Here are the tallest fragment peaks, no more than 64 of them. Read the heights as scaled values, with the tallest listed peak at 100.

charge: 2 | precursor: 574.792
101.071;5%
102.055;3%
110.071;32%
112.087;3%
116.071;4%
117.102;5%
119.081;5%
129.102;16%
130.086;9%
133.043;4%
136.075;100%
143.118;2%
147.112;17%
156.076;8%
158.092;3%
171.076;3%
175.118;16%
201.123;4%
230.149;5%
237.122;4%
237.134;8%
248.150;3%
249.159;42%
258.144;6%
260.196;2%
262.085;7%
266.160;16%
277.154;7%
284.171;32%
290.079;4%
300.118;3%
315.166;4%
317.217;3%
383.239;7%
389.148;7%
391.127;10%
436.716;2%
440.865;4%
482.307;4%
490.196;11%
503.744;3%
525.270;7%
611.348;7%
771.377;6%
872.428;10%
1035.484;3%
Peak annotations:
| m/z | ion |
|---|---|
| 136.075 | Imm-Y |
| 249.159 | a2 |
| 110.071 | Imm-H |
| 284.171 | y2 |
| 147.112 | y1 |
| 129.102 | y1-18 |
| 266.160 | y2-18 |
| 490.196 | internal TC[+57.0215]EV |
| 872.428 | y7 |
| 391.127 | internal TC[+57.0215]E |
| 130.086 | y1-17 |
| 237.134 | internal VH |
| 383.239 | y3 |
| 389.148 | internal C[+57.0215]EV |
| 277.154 | b2 |
| 262.085 | internal TC[+57.0215] |
| 611.348 | y5 |
| 771.377 | y6 |
| 290.079 | internal C[+57.0215]E |
| 482.307 | y4 |
| 133.043 | Imm-C(cam) |
| 1035.484 | y8 |
| 102.055 | Imm-E |
| 436.716 | y7^2 |
Proposed peptide: LYTC[+57.0215]EVVHK
Assignment confidence: 99%
Competing matches: none in contention
Chemical formula: C51H81N13O15S
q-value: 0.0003
Observed mass: 1147.569 Da

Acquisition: The sample was sourced from Rattus norvegicus. Scent marks, urine or clitoral gland extracts diluted in 25 mM ammonium bicarbonate, in-solution trypsin digestion; nanoLC C18 (50 cm) 3-40% acetonitrile gradient, Q Exactive or Q Exactive HF, DDA top-10 HCD, label-free quantification. Protease for the digest: trypsin.